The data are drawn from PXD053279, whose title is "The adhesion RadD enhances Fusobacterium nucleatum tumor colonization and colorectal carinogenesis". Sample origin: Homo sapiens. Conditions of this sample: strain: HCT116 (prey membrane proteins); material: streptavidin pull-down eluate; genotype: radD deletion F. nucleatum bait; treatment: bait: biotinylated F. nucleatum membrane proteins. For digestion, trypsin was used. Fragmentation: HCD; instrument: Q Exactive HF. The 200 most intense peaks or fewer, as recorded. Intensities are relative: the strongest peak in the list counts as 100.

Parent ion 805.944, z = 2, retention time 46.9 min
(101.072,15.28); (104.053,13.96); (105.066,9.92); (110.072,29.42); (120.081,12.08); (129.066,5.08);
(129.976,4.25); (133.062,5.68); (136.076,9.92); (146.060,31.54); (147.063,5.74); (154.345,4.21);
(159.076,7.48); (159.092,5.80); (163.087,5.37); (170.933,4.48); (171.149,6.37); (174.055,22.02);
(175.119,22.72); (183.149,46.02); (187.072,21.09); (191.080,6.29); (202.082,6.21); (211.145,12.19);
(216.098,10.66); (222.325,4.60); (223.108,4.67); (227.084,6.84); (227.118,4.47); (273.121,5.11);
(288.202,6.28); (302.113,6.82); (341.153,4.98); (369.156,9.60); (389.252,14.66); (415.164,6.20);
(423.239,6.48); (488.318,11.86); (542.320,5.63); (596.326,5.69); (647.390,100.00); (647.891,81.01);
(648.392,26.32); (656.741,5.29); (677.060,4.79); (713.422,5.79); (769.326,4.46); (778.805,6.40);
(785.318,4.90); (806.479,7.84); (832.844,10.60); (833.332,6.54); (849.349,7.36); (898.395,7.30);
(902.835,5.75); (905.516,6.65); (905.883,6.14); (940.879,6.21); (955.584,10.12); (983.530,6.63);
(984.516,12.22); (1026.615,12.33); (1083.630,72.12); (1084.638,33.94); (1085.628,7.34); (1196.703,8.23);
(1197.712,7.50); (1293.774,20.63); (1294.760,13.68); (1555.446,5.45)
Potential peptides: no peptide assigned
Precursor neutral mass: 1609.873 Da